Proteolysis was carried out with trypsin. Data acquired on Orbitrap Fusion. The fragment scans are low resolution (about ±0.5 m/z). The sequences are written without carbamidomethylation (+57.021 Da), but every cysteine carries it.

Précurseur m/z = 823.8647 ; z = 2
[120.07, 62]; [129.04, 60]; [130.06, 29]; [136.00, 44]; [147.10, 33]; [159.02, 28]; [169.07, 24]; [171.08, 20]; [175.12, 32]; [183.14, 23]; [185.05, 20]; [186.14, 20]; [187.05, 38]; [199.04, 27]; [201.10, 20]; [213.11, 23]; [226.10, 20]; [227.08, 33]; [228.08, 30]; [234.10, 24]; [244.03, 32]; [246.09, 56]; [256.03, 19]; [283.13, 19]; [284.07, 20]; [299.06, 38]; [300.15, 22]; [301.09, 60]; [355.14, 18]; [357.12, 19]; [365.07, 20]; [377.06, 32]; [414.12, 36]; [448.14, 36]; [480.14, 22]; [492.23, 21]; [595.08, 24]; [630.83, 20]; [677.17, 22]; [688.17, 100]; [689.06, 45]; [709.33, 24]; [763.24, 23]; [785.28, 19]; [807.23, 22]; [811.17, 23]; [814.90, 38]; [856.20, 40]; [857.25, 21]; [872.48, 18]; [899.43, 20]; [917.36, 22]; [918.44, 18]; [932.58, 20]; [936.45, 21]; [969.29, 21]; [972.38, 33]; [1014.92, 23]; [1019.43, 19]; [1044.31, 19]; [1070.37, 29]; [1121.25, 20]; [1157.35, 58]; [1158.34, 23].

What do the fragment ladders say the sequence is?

Neutral precursor mass: 1645.715 Da, from m/z 823.8647 at charge 2+.

y series (read from the C-terminus; start 19.018, water plus a proton):
y1 147.10: +128.08 = K/Q
y3 365.07: +217.97 = a gap that fits A + F, or A + M(+15.99), or M + S (order open)
y4 480.14: +115.07 = D
y5 595.08: +114.94 = D
y6 709.33: +114.25 = N
y7 856.20: +146.87 = F
y8 969.29: +113.09 = L/I
y9 1070.37: +101.08 = T
y10 1157.35: +86.98 = S
Taking the last y ion from MH+ leaves 489.37 = residues left unassigned

Series: b; read from: N-terminus; start: a proton (1.007):
b ion 246.09: +245.08 = a gap that fits M + N (order open)
b ion 377.06: +130.97 = M

Between the cleavages of b 377.06 and y 1157.35, by the precursor mass: 113.32 = L/I

Putting the steps together: <gap 245.08>MLSTLFNDD<gap 217.97>(K/Q). This is not a full sequence. L stands for leucine or isoleucine, which have the same mass.

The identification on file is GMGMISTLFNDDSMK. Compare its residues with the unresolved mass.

The gap of 245.08 is GMG, calculated 245.083.
The gap of 217.97 is SM, calculated 218.073.
Its calculated mass is 1645.715 Da, and the precursor gives 1645.715.

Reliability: 99%
Marked peaks:
  147.10 y1+
  365.07 y3+
  480.14 y4+
  595.08 y5+
  709.33 y6+
  856.20 y7+
  969.29 y8+
  1070.37 y9+
  1157.35 y10+
  246.09 b3+
  377.06 b4+
  129.04 y1-H2O+
  171.08 b2-H2O+
  814.90 precursor-H2O++
  120.07 imm F
  857.25 y7+ 13C
  1158.34 y10+ 13C